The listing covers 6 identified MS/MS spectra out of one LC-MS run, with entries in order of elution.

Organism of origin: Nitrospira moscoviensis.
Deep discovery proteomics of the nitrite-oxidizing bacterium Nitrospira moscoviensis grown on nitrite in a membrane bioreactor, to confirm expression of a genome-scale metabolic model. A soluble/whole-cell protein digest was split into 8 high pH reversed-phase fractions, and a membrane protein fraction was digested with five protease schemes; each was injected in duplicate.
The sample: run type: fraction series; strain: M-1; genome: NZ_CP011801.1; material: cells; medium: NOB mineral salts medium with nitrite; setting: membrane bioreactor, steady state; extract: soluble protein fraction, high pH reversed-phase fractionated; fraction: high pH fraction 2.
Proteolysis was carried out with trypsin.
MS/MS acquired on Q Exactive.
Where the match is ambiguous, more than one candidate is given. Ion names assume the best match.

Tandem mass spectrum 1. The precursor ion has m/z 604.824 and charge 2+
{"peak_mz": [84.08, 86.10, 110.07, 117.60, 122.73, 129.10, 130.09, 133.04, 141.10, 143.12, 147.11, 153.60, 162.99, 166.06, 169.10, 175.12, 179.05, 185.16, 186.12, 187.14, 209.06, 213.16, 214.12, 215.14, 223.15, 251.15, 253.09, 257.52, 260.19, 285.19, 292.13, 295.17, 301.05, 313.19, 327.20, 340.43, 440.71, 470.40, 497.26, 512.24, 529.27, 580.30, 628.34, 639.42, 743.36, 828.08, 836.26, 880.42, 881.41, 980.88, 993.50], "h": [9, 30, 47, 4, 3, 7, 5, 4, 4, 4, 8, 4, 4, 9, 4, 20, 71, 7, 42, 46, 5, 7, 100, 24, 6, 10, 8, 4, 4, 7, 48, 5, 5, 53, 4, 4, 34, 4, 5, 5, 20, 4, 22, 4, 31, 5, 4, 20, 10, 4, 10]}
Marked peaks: 86.10 is immonium L/I; 110.07 is immonium H; 175.12 is y1; 187.14 is a2; 215.14 is b2; 440.71 is y7 2+; 497.26 is y8 2+; 512.24 is y4-NH3; 529.27 is y4; 580.30 is b5; 628.34 is y5; 743.36 is y6; 880.42 is y7; 993.50 is y8
Suggested sequence: TIIHDVPQER selected as M+1 - 0.99
PTMs: none; Explained intensity: 39%; Cleavages seen: 6 of 9

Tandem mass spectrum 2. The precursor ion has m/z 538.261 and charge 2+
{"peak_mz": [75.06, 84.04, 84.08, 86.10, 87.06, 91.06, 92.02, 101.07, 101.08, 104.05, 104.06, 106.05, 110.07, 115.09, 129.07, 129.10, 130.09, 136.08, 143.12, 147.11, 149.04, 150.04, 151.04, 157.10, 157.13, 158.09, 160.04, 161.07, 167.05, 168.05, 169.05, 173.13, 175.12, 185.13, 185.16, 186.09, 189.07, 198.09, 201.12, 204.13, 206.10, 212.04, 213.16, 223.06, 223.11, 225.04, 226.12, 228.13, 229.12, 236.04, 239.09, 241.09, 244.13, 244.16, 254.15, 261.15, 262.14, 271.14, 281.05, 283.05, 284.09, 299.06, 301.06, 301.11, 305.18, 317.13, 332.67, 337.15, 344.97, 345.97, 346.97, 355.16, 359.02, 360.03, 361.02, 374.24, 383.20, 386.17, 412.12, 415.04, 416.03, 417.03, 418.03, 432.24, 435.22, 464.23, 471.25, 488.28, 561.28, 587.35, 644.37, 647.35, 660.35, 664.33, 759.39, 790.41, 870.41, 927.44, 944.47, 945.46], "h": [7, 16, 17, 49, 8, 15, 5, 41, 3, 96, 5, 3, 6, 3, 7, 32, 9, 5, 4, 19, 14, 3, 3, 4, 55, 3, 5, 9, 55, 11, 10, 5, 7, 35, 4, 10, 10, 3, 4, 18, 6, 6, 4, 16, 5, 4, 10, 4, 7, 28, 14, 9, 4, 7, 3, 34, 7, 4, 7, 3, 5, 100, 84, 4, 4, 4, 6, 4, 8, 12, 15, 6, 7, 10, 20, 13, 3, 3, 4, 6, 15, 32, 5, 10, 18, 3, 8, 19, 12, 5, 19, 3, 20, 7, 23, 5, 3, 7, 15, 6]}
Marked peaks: 84.04 is immonium Q-NH3; 84.08 is immonium K-NH3; 86.10 is immonium L/I; 87.06 is immonium N; 101.07 is immonium Q; 104.05 is immonium M; 129.10 is y1-H2O; 130.09 is y1-NH3; 147.11 is y1; 161.07 is a2; 189.07 is b2; 204.13 is y2; 228.13 is LGG internal; 244.13 is y3-NH3; 261.15 is y3; 271.14 is GVN internal; 301.11 is GQD internal; 317.13 is b3; 374.24 is y4; 386.17 is DGVN internal; 435.22 is y9-H2O 2+; 464.23 is y10-NH3 2+; 471.25 is y5-NH3; 488.28 is y5; 587.35 is y6; 644.37 is y7; 759.39 is y8; 944.47 is y10
Suggested sequence: MGQDGVNLGGK - 0.99
PTMs: none; Explained intensity: 37%; Cleavages seen: 10 of 10

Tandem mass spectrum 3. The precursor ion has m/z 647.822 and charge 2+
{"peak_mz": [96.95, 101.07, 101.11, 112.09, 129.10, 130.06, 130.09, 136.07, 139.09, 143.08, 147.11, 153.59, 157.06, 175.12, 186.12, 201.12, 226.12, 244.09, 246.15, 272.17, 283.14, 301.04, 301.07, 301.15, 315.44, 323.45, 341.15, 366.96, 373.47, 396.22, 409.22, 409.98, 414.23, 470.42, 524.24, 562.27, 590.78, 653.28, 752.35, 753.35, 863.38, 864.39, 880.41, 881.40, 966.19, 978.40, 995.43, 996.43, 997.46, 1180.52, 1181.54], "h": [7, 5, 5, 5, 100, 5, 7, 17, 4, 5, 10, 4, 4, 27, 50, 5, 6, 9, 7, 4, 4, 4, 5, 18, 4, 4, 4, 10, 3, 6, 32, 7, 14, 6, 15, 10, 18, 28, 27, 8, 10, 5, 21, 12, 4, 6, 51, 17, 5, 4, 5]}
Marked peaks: 101.07 is immonium Q; 101.11 is immonium K; 112.09 is immonium R-NH3; 136.07 is immonium Y; 175.12 is y1; 186.12 is GK internal; 244.09 is DQ internal; 246.15 is y2; 301.15 is GKD internal; 396.22 is b4-H2O; 409.22 is y3; 414.23 is b4; 524.24 is y4; 562.27 is y9 2+; 590.78 is y10 2+; 653.28 is y5; 752.35 is y6; 863.38 is y7-NH3; 880.41 is y7; 978.40 is y8-NH3; 995.43 is y8
Suggested sequence: IGKDQVEDYAR selected as M+1 - 0.99
PTMs: none; Explained intensity: 58%; Cleavages seen: 10 of 10

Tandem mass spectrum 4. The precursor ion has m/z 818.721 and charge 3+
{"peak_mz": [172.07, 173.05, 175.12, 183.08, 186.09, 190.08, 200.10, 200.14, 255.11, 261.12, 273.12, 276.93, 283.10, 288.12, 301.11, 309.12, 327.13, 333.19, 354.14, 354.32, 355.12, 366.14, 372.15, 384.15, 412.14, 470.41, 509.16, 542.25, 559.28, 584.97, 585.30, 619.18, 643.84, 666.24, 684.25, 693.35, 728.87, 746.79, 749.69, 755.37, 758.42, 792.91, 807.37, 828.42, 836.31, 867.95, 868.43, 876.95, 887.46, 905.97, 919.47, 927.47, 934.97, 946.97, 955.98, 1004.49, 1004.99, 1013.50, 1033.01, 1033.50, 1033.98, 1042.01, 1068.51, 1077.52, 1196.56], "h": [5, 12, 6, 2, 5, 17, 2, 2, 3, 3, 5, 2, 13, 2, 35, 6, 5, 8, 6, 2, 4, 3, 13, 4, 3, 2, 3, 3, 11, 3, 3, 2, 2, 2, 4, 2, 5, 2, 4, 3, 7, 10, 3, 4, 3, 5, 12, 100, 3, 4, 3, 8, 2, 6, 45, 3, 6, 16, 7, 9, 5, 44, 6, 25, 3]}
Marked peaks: 173.05 is b2; 175.12 is y1; 186.09 is GQ internal; 200.10 is QA internal; 200.14 is AK internal; 273.12 is a3; 283.10 is b3-H2O; 288.12 is EAS internal; 301.11 is b3; 333.19 is y3; 354.14 is b4-H2O; 355.12 is b4-NH3; 372.15 is b4; 412.14 is b5-NH3; 542.25 is y5-NH3; 559.28 is y5; 684.25 is b8-H2O; 693.35 is y12 2+; 728.87 is y13 2+; 758.42 is y7; 792.91 is y15 2+; 828.42 is y16 2+; 867.95 is y17-H2O 2+; 868.43 is y17-NH3 2+; 876.95 is y17 2+; 887.46 is y8; 927.47 is y18 2+; 946.97 is y19-H2O 2+; 955.98 is y19 2+; 1004.49 is y20-H2O 2+; 1004.99 is y20-NH3 2+; 1013.50 is y20 2+; 1033.01 is y21-H2O 2+; 1033.50 is y21-NH3 2+; 1042.01 is y21 2+; 1068.51 is y22-H2O 2+; 1077.52 is y22 2+
Suggested sequence: N[Deamidated]GQAGDGTPAGAANRVEEAKPEASR - 0.95
PTMs: deamidation on N1; Explained intensity: 82%; Cleavages seen: 16 of 24

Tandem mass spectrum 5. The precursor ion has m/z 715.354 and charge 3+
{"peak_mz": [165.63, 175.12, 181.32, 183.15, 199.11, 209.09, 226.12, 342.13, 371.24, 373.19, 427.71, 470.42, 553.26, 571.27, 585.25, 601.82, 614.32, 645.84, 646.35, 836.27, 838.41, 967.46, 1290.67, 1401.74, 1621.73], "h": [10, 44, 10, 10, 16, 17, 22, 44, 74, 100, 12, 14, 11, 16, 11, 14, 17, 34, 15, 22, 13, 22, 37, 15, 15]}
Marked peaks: 175.12 is y1; 199.11 is TP internal; 226.12 is b2-H2O; 342.13 is PED internal; 371.24 is y3; 427.71 is b8 2+; 585.25 is b5; 614.32 is y6; 645.84 is y12 2+; 838.41 is y8; 967.46 is y9; 1290.67 is y12
Suggested sequence: DKPEDPATPIIESHAGDPVR - 0.90
PTMs: none; Explained intensity: 56%; Cleavages seen: 7 of 19

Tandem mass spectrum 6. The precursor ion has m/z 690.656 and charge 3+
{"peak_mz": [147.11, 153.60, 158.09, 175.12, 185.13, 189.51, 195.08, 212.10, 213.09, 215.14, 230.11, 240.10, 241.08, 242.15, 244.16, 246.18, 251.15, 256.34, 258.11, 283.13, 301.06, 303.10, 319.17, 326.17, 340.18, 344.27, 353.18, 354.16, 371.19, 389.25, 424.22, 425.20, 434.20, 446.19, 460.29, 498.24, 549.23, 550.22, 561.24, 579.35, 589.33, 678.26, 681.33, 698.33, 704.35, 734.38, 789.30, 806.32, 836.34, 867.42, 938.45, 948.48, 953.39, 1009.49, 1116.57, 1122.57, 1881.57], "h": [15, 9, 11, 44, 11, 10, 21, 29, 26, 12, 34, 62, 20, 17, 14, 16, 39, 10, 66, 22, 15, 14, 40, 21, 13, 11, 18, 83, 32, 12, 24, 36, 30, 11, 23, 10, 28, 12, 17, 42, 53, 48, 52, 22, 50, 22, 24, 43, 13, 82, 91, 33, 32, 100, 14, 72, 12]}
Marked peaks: 158.09 is y1-NH3; 175.12 is y1; 251.15 is b2; 319.17 is y3; 340.18 is PLE internal; 434.20 is y4; 549.23 is y5; 561.24 is y10 2+; 678.26 is y6; 734.38 is b7; 789.30 is y7-NH3; 806.32 is y7; 948.48 is b9; 953.39 is y8; 1116.57 is b11
Suggested sequence: LHPLESGVDPAFQEDDGSR selected as M+1 - 0.99
PTMs: none; Explained intensity: 25%; Cleavages seen: 10 of 18